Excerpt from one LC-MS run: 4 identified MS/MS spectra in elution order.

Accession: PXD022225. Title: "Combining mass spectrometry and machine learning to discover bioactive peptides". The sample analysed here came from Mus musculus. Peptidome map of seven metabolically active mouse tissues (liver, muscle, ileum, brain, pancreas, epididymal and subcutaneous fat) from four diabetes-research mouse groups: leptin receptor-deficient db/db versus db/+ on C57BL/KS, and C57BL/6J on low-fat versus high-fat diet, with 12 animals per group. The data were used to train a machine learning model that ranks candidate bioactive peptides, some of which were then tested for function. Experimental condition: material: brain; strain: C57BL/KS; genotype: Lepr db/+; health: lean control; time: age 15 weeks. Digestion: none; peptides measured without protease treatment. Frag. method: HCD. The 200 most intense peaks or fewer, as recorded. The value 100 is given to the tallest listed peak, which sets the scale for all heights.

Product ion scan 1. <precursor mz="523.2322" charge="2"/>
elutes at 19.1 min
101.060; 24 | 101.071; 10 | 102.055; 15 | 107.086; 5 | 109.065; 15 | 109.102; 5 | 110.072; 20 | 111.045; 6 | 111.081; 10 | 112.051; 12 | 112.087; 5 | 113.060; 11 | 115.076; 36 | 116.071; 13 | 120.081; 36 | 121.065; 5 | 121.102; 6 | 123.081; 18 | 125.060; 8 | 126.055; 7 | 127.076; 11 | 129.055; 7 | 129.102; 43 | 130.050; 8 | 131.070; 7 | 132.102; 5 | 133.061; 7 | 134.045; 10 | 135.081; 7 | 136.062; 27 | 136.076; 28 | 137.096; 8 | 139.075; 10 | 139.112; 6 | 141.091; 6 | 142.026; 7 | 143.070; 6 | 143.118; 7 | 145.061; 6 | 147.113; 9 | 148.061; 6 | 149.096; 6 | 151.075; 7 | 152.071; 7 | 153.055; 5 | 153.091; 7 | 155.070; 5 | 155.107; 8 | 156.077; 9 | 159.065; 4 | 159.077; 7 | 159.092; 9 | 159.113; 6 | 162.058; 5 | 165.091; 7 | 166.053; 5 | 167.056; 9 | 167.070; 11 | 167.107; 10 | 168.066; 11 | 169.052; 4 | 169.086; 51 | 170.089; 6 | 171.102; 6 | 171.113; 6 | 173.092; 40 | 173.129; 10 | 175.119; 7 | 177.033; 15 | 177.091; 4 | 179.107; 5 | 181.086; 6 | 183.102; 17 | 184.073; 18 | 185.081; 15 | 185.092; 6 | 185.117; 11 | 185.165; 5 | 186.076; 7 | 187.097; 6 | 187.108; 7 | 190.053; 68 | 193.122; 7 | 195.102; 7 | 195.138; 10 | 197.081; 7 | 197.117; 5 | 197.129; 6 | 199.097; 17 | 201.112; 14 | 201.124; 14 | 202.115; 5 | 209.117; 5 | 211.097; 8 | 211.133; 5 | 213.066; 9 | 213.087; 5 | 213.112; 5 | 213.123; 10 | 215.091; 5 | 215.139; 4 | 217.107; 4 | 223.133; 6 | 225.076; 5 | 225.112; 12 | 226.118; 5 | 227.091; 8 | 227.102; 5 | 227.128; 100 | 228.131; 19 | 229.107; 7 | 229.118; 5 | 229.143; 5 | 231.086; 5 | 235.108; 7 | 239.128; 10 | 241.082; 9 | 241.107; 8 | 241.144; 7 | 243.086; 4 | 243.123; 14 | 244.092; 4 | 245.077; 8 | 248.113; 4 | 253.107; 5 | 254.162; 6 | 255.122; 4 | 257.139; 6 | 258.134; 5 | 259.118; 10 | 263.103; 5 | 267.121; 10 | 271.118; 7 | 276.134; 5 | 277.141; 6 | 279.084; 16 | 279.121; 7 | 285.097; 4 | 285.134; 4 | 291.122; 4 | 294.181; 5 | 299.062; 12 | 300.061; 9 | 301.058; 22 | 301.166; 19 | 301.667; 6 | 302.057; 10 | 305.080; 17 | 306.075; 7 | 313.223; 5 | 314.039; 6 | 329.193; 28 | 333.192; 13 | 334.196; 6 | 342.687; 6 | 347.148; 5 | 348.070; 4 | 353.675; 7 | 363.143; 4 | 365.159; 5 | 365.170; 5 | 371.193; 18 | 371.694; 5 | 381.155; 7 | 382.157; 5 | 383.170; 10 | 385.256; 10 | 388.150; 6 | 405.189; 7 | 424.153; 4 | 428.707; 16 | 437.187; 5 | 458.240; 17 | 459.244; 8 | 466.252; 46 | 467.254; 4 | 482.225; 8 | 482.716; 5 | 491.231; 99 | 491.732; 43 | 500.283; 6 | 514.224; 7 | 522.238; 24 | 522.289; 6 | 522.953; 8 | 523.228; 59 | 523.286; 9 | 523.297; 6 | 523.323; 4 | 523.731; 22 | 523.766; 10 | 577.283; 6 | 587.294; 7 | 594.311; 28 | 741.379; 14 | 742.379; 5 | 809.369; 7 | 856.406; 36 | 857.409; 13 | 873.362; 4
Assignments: 101.071 Q immonium; 110.072 H immonium; 112.087 R-NH3 immonium; 120.081 F immonium; 162.058 a1; 173.092 y2; 190.053 b1; 241.082 b2-CH4SO; 305.080 b2; 329.193 y3; 371.193 y6++; 371.694 y6++ isotope; 388.150 b3-CH4SO; 424.153 a3; 428.707 y7++; 437.187 b6++; 466.252 y4; 467.254 y4 isotope; 491.231 p-CH4SO++; 491.732 p-CH4SO++ isotope; 514.224 p-H2O++; 523.228 p++; 577.283 y5-NH3; 594.311 y5; 741.379 y6; 742.379 y6 isotope; 809.369 b6-CH4SO; 856.406 y7; 857.409 y7 isotope; 873.362 b6
Best hit: [+42.0106]-M[+15.9949]DFQHRPG
Confidence: confident, 99%
Mods: acetylation on the N-terminus and oxidation on M1
Neutral mass: 1044.450 Da
Stretches of unproven order: P7-G8

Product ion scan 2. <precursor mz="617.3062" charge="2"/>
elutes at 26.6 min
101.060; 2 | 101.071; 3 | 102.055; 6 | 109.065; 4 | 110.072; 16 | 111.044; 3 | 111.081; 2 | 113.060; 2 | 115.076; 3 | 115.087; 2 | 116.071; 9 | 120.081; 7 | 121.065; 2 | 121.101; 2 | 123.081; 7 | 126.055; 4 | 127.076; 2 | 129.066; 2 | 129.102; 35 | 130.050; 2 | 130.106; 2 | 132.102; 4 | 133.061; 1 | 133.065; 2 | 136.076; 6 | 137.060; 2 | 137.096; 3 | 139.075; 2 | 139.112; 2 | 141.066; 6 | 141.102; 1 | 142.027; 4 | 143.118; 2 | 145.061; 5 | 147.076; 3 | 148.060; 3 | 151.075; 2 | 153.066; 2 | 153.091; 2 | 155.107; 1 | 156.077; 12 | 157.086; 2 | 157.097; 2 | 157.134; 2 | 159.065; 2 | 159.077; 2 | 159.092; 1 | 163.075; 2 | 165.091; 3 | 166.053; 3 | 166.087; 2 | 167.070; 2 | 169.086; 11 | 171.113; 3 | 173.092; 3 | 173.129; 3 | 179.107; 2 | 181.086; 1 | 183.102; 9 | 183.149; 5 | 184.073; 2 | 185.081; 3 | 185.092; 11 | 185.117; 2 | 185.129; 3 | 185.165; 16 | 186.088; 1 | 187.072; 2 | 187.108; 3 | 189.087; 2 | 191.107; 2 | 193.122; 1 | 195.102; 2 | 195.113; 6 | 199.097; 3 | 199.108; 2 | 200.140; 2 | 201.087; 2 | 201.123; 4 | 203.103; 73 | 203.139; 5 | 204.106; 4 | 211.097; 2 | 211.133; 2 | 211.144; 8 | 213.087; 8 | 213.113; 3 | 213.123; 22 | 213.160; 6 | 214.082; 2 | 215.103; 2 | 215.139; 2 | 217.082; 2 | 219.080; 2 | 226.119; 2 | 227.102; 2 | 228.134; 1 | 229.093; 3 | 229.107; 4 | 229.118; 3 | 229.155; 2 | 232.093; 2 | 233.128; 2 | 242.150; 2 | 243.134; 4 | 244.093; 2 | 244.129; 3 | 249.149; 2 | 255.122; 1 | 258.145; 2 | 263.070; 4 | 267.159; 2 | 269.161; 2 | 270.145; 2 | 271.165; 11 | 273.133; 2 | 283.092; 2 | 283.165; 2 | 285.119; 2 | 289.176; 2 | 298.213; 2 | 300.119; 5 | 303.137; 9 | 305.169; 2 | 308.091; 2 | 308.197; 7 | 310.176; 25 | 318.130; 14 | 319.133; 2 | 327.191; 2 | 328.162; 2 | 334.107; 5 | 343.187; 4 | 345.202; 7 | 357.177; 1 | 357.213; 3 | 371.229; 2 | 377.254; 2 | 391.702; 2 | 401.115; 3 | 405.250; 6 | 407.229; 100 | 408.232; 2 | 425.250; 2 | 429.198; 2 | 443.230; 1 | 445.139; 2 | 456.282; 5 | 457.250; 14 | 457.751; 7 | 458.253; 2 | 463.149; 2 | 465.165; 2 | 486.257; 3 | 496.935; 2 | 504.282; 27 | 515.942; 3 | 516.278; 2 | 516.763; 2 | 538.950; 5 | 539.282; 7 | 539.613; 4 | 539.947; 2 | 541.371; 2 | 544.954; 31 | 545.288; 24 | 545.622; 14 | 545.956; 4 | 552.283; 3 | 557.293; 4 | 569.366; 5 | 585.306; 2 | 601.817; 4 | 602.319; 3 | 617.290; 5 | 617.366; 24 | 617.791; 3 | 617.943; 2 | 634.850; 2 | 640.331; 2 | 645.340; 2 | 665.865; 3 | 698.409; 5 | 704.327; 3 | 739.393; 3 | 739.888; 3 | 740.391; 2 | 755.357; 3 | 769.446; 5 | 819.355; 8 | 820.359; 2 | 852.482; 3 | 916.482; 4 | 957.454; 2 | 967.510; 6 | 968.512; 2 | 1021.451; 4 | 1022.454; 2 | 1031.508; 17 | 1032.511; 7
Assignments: 102.055 E immonium; 185.092 y2-H2O; 185.165 a2; 203.103 y2; 204.106 y2 isotope; 213.160 b2; 300.119 y3-H2O; 318.130 y3; 319.133 y3 isotope; 334.107 internal-AM[+15.9949]D; 357.213 internal-KDI; 429.198 internal-DIEA; 456.282 b4; 463.149 internal-EAM[+15.9949]D; 465.165 y4; 486.257 internal-KDIE; 541.371 a5; 569.366 b5; 585.306 p-CH4SO++; 698.409 b6; 769.446 b7; 852.482 b8-CH4SO; 916.482 b8; 957.454 y9-CH4SO; 967.510 b9-CH4SO; 968.512 b9-CH4SO isotope; 1021.451 y9; 1022.454 y9 isotope; 1031.508 b9; 1032.511 b9 isotope
Best hit: LVKDIEAM[+15.9949]DPS
Confidence: confident, 99%
Mods: oxidation on M8
Neutral mass: 1232.598 Da
Stretches of unproven order: L1-V2, K3-D4, P10-S11

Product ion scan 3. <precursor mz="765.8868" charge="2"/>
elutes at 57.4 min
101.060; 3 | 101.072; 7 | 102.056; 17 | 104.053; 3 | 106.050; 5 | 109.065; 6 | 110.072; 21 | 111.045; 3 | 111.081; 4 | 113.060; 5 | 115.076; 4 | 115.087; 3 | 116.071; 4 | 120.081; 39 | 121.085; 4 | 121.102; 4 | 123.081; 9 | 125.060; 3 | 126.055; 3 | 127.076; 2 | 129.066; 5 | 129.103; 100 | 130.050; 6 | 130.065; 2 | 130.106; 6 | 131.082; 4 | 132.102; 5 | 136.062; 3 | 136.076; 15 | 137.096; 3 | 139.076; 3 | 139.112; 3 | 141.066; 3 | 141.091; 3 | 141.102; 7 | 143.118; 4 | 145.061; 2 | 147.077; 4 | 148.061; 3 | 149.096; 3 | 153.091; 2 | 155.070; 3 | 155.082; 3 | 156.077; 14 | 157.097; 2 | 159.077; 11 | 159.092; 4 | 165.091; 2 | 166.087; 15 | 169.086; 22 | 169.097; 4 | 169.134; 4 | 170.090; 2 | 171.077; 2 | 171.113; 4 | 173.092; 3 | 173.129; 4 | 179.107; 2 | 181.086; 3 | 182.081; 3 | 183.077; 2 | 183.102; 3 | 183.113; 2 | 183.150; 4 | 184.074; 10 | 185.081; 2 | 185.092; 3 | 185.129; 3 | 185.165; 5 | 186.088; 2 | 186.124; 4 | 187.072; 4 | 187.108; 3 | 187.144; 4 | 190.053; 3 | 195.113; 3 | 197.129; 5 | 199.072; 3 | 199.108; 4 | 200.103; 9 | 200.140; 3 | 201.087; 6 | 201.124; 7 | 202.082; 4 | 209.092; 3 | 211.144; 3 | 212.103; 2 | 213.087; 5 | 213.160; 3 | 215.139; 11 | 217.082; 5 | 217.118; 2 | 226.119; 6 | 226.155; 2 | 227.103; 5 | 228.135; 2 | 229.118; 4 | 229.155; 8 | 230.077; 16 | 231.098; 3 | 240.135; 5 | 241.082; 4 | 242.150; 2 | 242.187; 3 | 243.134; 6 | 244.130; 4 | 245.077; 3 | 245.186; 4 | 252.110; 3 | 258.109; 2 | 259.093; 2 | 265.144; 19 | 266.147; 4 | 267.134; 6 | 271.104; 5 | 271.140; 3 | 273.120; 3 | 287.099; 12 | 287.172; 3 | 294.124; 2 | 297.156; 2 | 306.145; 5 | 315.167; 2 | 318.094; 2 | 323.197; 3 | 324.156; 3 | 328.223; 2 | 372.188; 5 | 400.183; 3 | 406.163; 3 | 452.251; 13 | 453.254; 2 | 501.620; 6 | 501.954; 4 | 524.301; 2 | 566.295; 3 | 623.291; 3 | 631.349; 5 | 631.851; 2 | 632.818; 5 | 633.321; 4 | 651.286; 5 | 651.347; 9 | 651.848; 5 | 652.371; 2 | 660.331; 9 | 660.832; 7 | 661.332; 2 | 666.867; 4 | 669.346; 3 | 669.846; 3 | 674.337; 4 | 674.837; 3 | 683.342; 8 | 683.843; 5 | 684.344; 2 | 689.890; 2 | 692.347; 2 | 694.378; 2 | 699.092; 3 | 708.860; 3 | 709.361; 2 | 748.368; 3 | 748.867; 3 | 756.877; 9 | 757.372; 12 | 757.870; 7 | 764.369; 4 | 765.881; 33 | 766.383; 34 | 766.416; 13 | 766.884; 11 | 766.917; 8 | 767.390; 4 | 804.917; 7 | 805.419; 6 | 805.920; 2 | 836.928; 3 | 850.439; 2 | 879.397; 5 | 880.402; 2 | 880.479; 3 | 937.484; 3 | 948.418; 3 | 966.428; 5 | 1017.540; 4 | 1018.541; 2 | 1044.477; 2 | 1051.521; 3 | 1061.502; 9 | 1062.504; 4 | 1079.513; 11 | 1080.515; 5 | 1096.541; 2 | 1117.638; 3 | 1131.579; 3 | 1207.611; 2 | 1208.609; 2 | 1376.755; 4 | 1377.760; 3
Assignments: 110.072 H immonium; 120.081 F immonium; 121.085 F immonium isotope; 166.087 y1; 202.082 a2; 230.077 b2; 267.134 y2; 287.099 b3; 287.172 internal-KGT; 306.145 y3-H2O; 324.156 y3; 372.188 a4; 400.183 b4; 452.251 y4; 453.254 y4 isotope; 566.295 y10++; 623.291 a6; 632.818 b12++; 633.321 b12++ isotope; 651.286 b6; 651.347 y12++; 651.848 y12++ isotope; 652.371 y6; 674.337 b13-H2O++; 674.837 b13-H2O++ isotope; 683.342 b13++; 683.843 b13++ isotope; 684.344 b13++ 2nd isotope; 708.860 y13++; 709.361 y13++ isotope; 756.877 p-H2O++; 757.372 p-NH3++; 757.870 p-NH3++ isotope; 765.881 p++; 766.383 p++ isotope; 766.884 p++ 2nd isotope; 767.390 p++ 3rd isotope; 879.397 b8; 880.402 b8 isotope; 880.479 y8; 948.418 b9-H2O; 966.428 b9; 1017.540 y9; 1018.541 y9 isotope; 1051.521 a10; 1061.502 b10-H2O; 1062.504 b10-H2O isotope; 1079.513 b10; 1080.515 b10 isotope; 1131.579 y10; 1207.611 b11; 1208.609 b11 isotope
Best hit: NDGLNHLDSLKGTF
Confidence: confident, 99%
Mods: none
Neutral mass: 1529.759 Da
Stretches of unproven order: L7-D8

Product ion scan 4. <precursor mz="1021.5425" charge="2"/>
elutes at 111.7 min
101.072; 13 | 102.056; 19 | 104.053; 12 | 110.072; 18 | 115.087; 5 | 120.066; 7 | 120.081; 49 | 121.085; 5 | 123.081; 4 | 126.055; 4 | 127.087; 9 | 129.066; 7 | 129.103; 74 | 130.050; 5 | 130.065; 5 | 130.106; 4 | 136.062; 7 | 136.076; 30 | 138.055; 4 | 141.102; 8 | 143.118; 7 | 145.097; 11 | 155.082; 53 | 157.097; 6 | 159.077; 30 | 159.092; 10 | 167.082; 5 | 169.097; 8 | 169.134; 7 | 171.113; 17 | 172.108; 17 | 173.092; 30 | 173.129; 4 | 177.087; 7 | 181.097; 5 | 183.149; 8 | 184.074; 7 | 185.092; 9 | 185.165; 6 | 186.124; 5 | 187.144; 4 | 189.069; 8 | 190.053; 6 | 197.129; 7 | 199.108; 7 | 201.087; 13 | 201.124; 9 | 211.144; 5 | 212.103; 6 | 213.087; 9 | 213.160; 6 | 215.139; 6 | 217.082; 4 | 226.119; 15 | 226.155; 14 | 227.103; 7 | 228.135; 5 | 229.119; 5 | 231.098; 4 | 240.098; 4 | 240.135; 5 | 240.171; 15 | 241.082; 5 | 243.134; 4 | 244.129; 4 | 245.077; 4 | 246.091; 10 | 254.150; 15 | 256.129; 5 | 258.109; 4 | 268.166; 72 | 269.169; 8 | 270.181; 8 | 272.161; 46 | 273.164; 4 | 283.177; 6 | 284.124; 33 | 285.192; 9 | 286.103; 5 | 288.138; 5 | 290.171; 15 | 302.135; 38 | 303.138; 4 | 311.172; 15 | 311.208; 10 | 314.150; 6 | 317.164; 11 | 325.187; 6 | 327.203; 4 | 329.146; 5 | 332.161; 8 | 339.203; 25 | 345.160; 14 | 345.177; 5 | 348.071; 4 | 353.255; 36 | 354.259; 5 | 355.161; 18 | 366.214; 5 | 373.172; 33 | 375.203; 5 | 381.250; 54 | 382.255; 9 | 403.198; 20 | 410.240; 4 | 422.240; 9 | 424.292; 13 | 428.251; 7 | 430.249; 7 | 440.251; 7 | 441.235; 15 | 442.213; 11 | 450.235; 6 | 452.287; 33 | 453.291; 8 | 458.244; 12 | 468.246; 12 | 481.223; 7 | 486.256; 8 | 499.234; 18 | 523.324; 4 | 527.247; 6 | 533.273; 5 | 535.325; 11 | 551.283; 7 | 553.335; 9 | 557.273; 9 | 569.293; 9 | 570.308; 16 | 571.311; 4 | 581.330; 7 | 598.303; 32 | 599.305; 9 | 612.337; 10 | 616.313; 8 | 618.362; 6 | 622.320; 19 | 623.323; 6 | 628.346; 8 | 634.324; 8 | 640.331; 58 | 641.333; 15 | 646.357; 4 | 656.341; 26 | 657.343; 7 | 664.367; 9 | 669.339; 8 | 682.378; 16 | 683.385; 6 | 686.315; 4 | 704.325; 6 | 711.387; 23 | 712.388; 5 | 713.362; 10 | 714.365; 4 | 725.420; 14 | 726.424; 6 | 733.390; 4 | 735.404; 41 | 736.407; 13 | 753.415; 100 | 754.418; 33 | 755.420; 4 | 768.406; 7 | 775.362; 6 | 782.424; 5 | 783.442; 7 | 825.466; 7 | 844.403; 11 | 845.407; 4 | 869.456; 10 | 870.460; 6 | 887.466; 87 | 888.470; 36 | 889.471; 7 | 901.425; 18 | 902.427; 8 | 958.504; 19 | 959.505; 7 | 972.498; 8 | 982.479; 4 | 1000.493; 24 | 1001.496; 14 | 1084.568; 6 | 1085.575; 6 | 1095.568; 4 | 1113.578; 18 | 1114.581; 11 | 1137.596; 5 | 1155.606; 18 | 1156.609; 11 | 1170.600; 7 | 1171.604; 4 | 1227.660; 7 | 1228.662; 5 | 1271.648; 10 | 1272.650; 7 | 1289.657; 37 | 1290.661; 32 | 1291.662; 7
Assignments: 102.056 y1-H2O; 104.053 M immonium; 120.066 y1; 120.081 F immonium; 121.085 F immonium isotope; 129.103 internal-GV-CO; 130.106 internal-GV-CO isotope; 141.102 internal-AP-CO; 143.118 internal-GL-CO; 145.097 a2; 155.082 b2-H2O; 157.097 internal-GV; 159.077 y2-H2O; 167.082 internal-PS-H2O; 169.097 internal-AP; 171.113 internal-GL; 173.092 b2; 177.087 y2; 183.149 internal-IP-CO; 185.092 internal-PS; 185.165 internal-VL-CO; 189.069 internal-GM; 201.087 internal-EA; 211.144 internal-IP; 213.087 internal-TE-H2O; 213.160 internal-VL; 226.119 internal-APG; 231.098 internal-TE; 246.091 internal-GMG; 254.150 internal-PGV; 268.166 internal-PGL; 269.169 internal-PGL isotope; 270.181 internal-GVL; 272.161 y3-H2O; 273.164 y3-H2O isotope; 284.124 b3-H2O; 288.138 internal-VGM; 290.171 y3; 302.135 b3; 303.138 b3 isotope; 311.172 internal-PGVG; 314.150 internal-PSF-H2O; 325.187 internal-APGV; 327.203 internal-GVLG; 332.161 internal-PSF; 339.203 internal-APGL; 345.160 internal-GVGM; 345.177 a4; 355.161 b4-H2O; 373.172 b4; 381.250 internal-PGLI; 382.255 internal-PGLI isotope; 403.198 internal-PSFA; 428.251 y5-H2O; 442.213 internal-PGVGM; 499.234 internal-PGVGMG; 527.247 b6; 557.273 internal-PSFAPG; 612.337 a7; 616.313 y7-H2O; 622.320 b7-H2O; 623.323 b7-H2O isotope; 634.324 y7; 640.331 b7; 641.333 b7 isotope; 725.420 a8; 726.424 a8 isotope; 733.390 y8; 735.404 b8-H2O; 736.407 b8-H2O isotope; 753.415 b8; 754.418 b8 isotope; 755.420 b8 2nd isotope; 869.456 y10-H2O; 870.460 y10-H2O isotope; 887.466 y10; 888.470 y10 isotope; 889.471 y10 2nd isotope; 958.504 y11; 959.505 y11 isotope; 1084.568 b11; 1085.575 b11 isotope; 1137.596 b12-H2O; 1155.606 b12; 1156.609 b12 isotope; 1271.648 y14-H2O; 1272.650 y14-H2O isotope; 1289.657 y14; 1290.661 y14 isotope; 1291.662 y14 2nd isotope
Best hit: ATEAPGLIPSFAPGVGMGVLGT
Confidence: confident, 99%
Mods: none
Neutral mass: 2041.070 Da
Stretches of unproven order: A1-T2, P5-G6, P9-F11, P13-G14, G16-V19